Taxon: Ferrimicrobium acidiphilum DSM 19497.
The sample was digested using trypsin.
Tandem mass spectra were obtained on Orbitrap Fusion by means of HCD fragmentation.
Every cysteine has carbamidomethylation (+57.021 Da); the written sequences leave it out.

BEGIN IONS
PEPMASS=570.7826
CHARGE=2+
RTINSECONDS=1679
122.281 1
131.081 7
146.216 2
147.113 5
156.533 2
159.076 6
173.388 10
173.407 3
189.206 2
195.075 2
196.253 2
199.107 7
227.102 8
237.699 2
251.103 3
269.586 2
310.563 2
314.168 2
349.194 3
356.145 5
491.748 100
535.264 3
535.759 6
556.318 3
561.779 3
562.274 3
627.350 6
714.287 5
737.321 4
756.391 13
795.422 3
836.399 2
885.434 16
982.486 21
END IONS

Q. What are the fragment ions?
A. 147.113 is y1 +K; 556.318 is y4 +FYV; 627.350 is y5 +A; 756.391 is y6 +E; 885.434 is y7 +E; 982.486 is y8 +P; 491.748 is y8++; 535.264 is y9++ +S; 159.076 is b2 +AS; 131.081 is a2; 561.779 is precursor-H2O++; 562.274 is precursor-NH3++; 199.107 is int(PE-CO); 227.102 is int(PE); 356.145 is int(PEE)

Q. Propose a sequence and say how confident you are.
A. {"ASPEEAFYVK": "almost certain, 99%"}